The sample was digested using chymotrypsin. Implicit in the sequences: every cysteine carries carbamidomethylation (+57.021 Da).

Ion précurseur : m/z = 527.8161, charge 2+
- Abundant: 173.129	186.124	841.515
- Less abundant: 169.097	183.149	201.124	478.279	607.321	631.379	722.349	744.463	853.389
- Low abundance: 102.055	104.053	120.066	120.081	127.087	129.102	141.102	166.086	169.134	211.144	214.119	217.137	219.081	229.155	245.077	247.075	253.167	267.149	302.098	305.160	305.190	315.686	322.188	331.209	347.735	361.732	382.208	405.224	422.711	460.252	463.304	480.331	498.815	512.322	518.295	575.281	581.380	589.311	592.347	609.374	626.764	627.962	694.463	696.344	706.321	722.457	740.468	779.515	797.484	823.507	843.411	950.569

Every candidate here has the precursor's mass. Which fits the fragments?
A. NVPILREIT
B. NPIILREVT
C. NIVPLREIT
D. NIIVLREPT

Select A (NVPILREIT).

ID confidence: 99%
Identified fragments:
m/z 102.055: y1-H2O
m/z 120.066: y1
m/z 186.124: a2
m/z 214.119: b2
m/z 480.331: int PILR
m/z 512.322: int ILRE
m/z 518.295: y4
m/z 609.374: int PILRE
m/z 631.379: y5
m/z 722.457: int PILREI
m/z 744.463: y6
m/z 823.507: y7-H2O
m/z 841.515: y7